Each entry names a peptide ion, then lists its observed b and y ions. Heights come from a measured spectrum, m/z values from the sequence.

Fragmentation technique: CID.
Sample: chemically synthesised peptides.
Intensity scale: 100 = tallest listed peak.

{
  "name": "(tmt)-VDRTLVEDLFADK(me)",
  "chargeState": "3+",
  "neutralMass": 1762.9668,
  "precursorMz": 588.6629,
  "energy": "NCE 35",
  "msms": [[276.155, 2, "y_2"], [300.687, 4, "b_3++"], [329.239, 4, "b_1"], [347.193, 4, "y_3"], [351.211, 3, "b_4++"], [361.690, 2, "y_6++"], [407.753, 4, "b_5++"], [426.211, 4, "y_7++"], [444.266, 14, "b_2"], [457.287, 7, "b_6++"], [494.261, 5, "y_4"], [521.808, 22, "b_7++"], [532.287, 7, "y_9++"], [579.322, 89, "b_8++"], [582.811, 18, "y_10++"], [600.367, 2, "b_3"], [607.345, 26, "y_5"], [635.864, 10, "b_9++"], [660.862, 17, "y_11++"], [701.414, 3, "b_4"], [709.398, 15, "b_10++"], [718.375, 3, "y_12++"], [722.372, 6, "y_6"], [744.917, 16, "b_11++"], [802.430, 100, "b_12++"], [851.415, 6, "y_7"], [913.567, 2, "b_6"], [950.483, 3, "y_8"], [1063.567, 2, "y_9"], [1164.615, 2, "y_10"]]
}

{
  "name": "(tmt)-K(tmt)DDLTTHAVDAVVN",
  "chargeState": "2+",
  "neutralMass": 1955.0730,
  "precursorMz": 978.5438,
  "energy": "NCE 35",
  "msms": [[635.364, 9, "b_7++"], [670.882, 18, "b_8++"], [702.455, 8, "b_2"], [720.417, 22, "b_9++"], [777.930, 80, "b_10++"], [813.449, 65, "b_11++"], [817.482, 13, "b_3"], [824.426, 1, "y_8"], [862.983, 100, "b_12++"], [912.517, 74, "b_13++"], [925.474, 1, "y_9"], [930.566, 2, "b_4"], [1031.614, 2, "b_5"], [1132.661, 3, "b_6"], [1139.605, 3, "y_11"], [1254.632, 2, "y_12"], [1269.720, 3, "b_7"], [1340.757, 2, "b_8"]]
}

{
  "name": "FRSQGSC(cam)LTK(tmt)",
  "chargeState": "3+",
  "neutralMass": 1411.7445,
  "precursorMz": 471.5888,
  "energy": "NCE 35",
  "msms": [[239.165, 11, "y_2++"], [288.648, 1, "b_5++"], [295.707, 12, "y_3++"], [304.177, 5, "b_2"], [332.164, 6, "b_6++"], [375.723, 11, "y_4++"], [376.276, 79, "y_1"], [391.209, 4, "b_3"], [412.179, 34, "b_7++"], [419.239, 4, "y_5++"], [447.749, 10, "y_6++"], [477.323, 100, "y_2"], [511.779, 11, "y_7++"], [519.267, 62, "b_4"], [555.295, 6, "y_8++"], [576.289, 6, "b_5"], [590.407, 27, "y_3"], [633.345, 2, "y_9++"], [663.321, 14, "b_6"], [750.438, 1, "y_4"], [823.352, 12, "b_7"], [936.436, 4, "b_8"]]
}

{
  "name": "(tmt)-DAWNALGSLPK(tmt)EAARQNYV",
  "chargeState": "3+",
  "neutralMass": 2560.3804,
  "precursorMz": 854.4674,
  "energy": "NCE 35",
  "msms": [[345.197, 25, "b_1"], [416.234, 18, "b_2"], [523.251, 3, "y_4"], [602.314, 16, "b_3"], [654.367, 5, "y_9++"], [679.352, 9, "y_5"], [702.893, 100, "y_10++"], [716.357, 36, "b_4"], [750.389, 11, "y_6"], [759.435, 30, "y_11++"], [787.394, 57, "b_5"], [802.952, 10, "y_12++"], [806.467, 64, "b_11++"], [821.426, 69, "y_7"], [831.462, 33, "y_13++"], [870.988, 40, "b_12++"], [888.004, 20, "y_14++"], [900.478, 27, "b_6"], [906.506, 21, "b_13++"], [923.523, 24, "y_15++"], [942.025, 21, "b_14++"], [950.469, 15, "y_8"], [957.499, 16, "b_7"], [980.544, 33, "y_16++"], [1020.076, 11, "b_15++"], [1044.531, 25, "b_8"], [1073.584, 29, "y_17++"], [1084.105, 3, "b_16++"], [1109.103, 71, "y_18++"], [1141.126, 16, "b_17++"], [1157.615, 21, "b_9"], [1307.727, 4, "y_9"], [1404.780, 44, "y_10"], [1517.864, 4, "y_11"], [1604.896, 1, "y_12"], [1661.917, 6, "y_13"]]
}

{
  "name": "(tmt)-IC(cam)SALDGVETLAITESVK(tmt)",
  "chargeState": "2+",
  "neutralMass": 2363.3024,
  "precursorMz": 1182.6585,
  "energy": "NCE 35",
  "msms": [[343.254, 2, "b_1"], [376.276, 9, "y_1"], [475.344, 5, "y_2"], [503.285, 5, "b_2"], [562.376, 17, "y_3"], [590.317, 8, "b_3"], [661.354, 14, "b_4"], [691.419, 5, "y_4"], [774.438, 14, "b_5"], [792.466, 27, "y_5"], [888.004, 5, "y_15++"], [889.465, 100, "b_6"], [905.551, 14, "y_6"], [946.487, 13, "b_7"], [976.588, 21, "y_7"], [1045.555, 22, "b_8"], [1089.672, 10, "y_8"], [1190.719, 6, "y_9"], [1275.645, 9, "b_10"], [1319.762, 18, "y_10"], [1388.729, 9, "b_11"], [1418.830, 4, "y_11"], [1459.766, 15, "b_12"], [1475.852, 69, "y_12"], [1572.850, 13, "b_13"], [1590.879, 12, "y_13"], [1673.898, 2, "b_14"], [1703.963, 5, "y_14"], [1775.000, 3, "y_15"], [1802.941, 3, "b_15"], [1862.032, 3, "y_16"], [1889.973, 2, "b_16"]]
}

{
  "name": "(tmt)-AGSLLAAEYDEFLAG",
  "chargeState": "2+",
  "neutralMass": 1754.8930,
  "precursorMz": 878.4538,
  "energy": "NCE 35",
  "msms": [[558.345, 14, "b_4"], [671.429, 43, "b_5"], [742.466, 57, "b_6"], [813.503, 71, "b_7"], [814.362, 43, "y_7"], [942.546, 100, "b_8"], [943.404, 57, "y_8"], [1014.441, 14, "y_9"], [1085.479, 14, "y_10"], [1105.609, 43, "b_9"], [1220.636, 14, "b_10"], [1349.679, 57, "b_11"], [1496.747, 43, "b_12"]]
}

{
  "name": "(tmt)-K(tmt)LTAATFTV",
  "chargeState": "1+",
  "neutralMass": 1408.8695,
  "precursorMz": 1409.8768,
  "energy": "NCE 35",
  "msms": [[587.428, 69, "b_1"], [700.512, 44, "b_2"], [801.560, 60, "b_3"], [823.456, 2, "y_8"], [872.597, 71, "b_4"], [943.634, 100, "b_5"], [1044.682, 60, "b_6"], [1191.750, 35, "b_7"], [1292.798, 23, "b_8"]]
}

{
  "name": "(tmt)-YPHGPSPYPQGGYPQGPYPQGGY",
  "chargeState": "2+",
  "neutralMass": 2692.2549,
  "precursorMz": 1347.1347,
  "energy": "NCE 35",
  "msms": [[393.234, 5, "b_1"], [521.235, 40, "y_5"], [627.345, 21, "b_3"], [684.367, 11, "b_4"], [705.854, 2, "b_11++"], [734.365, 2, "b_12++"], [781.419, 11, "b_5"], [815.896, 6, "b_13++"], [838.373, 29, "y_8"], [864.423, 2, "b_14++"], [868.451, 12, "b_6"], [928.452, 6, "b_15++"], [966.432, 2, "y_9"], [1063.484, 100, "y_10"], [1087.021, 6, "b_18++"], [1102.495, 6, "y_21++"], [1128.568, 52, "b_8"], [1135.547, 2, "b_19++"], [1225.620, 1, "b_9"], [1226.548, 8, "y_11"], [1228.087, 12, "b_21++"], [1283.569, 1, "y_12"], [1353.679, 3, "b_10"], [1410.700, 4, "b_11"], [1467.722, 8, "b_12"], [1468.649, 16, "y_14"], [1565.702, 18, "y_15"], [1630.785, 67, "b_13"], [1727.838, 1, "b_14"], [1728.765, 3, "y_16"], [1825.818, 3, "y_17"], [1855.896, 14, "b_15"], [1912.918, 5, "b_16"]]
}

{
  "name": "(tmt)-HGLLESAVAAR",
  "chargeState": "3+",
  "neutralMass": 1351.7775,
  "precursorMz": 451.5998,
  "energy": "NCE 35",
  "msms": [[159.100, 2, "y_3++"], [175.119, 10, "y_1"], [184.118, 6, "b_1++"], [212.629, 2, "b_2++"], [244.153, 1, "y_5++"], [246.156, 9, "y_2"], [269.171, 11, "b_3++"], [287.669, 3, "y_6++"], [317.193, 37, "y_3"], [325.713, 37, "b_4++"], [352.190, 2, "y_7++"], [367.229, 17, "b_1"], [390.234, 100, "b_5++"], [408.732, 8, "y_8++"], [416.262, 66, "y_4"], [424.251, 42, "b_2"], [433.750, 63, "b_6++"], [469.269, 37, "b_7++"], [487.299, 41, "y_5"], [493.785, 3, "y_10++"], [518.803, 28, "b_8++"], [537.335, 41, "b_3"], [554.322, 12, "b_9++"], [574.331, 50, "y_6"], [589.840, 7, "b_10++"], [650.419, 13, "b_4"], [703.373, 20, "y_7"], [779.461, 5, "b_5"], [816.457, 3, "y_8"], [937.530, 1, "b_7"]]
}

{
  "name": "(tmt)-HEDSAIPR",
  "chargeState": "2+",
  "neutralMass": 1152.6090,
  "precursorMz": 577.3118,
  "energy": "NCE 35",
  "msms": [[175.119, 2, "y_1"], [272.172, 9, "y_2"], [367.229, 8, "b_1"], [385.256, 3, "y_3"], [441.730, 1, "b_6++"], [456.293, 4, "y_4"], [496.272, 13, "b_2"], [543.325, 100, "y_5"], [611.299, 86, "b_3"], [658.352, 13, "y_6"], [698.331, 3, "b_4"], [769.368, 14, "b_5"], [787.394, 13, "y_7"], [882.452, 27, "b_6"], [979.505, 3, "b_7"]]
}

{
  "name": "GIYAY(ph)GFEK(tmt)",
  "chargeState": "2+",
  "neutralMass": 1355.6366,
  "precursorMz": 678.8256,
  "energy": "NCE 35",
  "msms": [[334.176, 9, "b_3"], [376.276, 53, "y_1"], [405.213, 5, "b_4"], [476.723, 6, "y_5++"], [505.318, 36, "y_2"], [512.241, 18, "y_6++"], [593.773, 100, "y_7++"], [648.243, 43, "b_5"], [650.315, 11, "y_8++"], [652.387, 22, "y_3"], [705.264, 8, "b_6"], [709.408, 44, "y_4"], [852.333, 16, "b_7"], [952.438, 28, "y_5"], [981.375, 23, "b_8"], [1023.475, 24, "y_6"], [1186.538, 4, "y_7"]]
}

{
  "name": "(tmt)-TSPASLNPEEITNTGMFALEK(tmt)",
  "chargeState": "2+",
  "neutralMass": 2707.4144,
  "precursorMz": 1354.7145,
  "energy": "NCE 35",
  "msms": [[376.276, 2, "y_1"], [418.250, 9, "b_2"], [505.318, 13, "y_2"], [515.303, 2, "b_3"], [586.340, 13, "b_4"], [618.402, 16, "y_3"], [673.372, 29, "b_5"], [689.440, 20, "y_4"], [786.456, 31, "b_6"], [836.508, 19, "y_5"], [856.442, 3, "y_13++"], [900.499, 100, "b_7"], [904.969, 2, "y_14++"], [967.548, 9, "y_6"], [997.552, 4, "b_8"], [1024.570, 38, "y_7"], [1062.048, 1, "y_17++"], [1125.618, 30, "y_8"], [1126.594, 32, "b_9"], [1146.093, 7, "y_19++"], [1189.609, 2, "y_20++"], [1239.661, 28, "y_9"], [1255.637, 49, "b_10"], [1340.708, 30, "y_10"], [1368.721, 19, "b_11"], [1453.792, 29, "y_11"], [1469.769, 12, "b_12"], [1582.835, 24, "y_12"], [1583.811, 25, "b_13"], [1684.859, 8, "b_14"], [1711.877, 5, "y_13"], [1741.881, 4, "b_15"], [1808.930, 87, "y_14"], [1872.921, 8, "b_16"], [1922.973, 29, "y_15"]]
}

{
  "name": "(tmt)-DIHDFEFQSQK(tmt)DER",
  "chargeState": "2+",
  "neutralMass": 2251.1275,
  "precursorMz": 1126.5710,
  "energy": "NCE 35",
  "msms": [[345.197, 9, "b_1"], [458.281, 6, "b_2"], [567.277, 4, "b_7++"], [595.340, 6, "b_3"], [710.367, 57, "b_4"], [771.891, 13, "y_10++"], [776.446, 2, "y_4"], [829.405, 4, "y_11++"], [857.435, 4, "b_5"], [897.934, 5, "y_12++"], [904.505, 1, "y_5"], [917.480, 1, "b_11++"], [954.476, 100, "y_13++"], [974.994, 11, "b_12++"], [986.478, 18, "b_6"], [991.537, 11, "y_6"], [1039.515, 15, "b_13++"], [1133.547, 2, "b_7"], [1261.605, 6, "b_8"], [1266.664, 22, "y_8"], [1395.707, 8, "y_9"], [1476.696, 2, "b_10"], [1542.775, 61, "y_10"], [1657.802, 16, "y_11"], [1794.861, 9, "y_12"], [1833.954, 1, "b_11"], [1907.945, 10, "y_13"], [1948.980, 53, "b_12"]]
}

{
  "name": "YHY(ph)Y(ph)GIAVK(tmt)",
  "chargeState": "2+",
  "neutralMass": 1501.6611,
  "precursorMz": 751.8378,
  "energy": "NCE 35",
  "msms": [[301.130, 45, "b_2"], [358.747, 3, "y_5++"], [376.276, 100, "y_1"], [475.344, 48, "y_2"], [544.159, 36, "b_3"], [546.381, 95, "y_3"], [601.777, 3, "y_7++"], [659.465, 21, "y_4"], [670.306, 59, "y_8++"], [716.487, 48, "y_5"], [787.189, 24, "b_4"], [844.210, 16, "b_5"], [957.294, 63, "b_6"], [959.516, 40, "y_6"], [1028.331, 40, "b_7"], [1127.400, 75, "b_8"], [1202.546, 71, "y_7"]]
}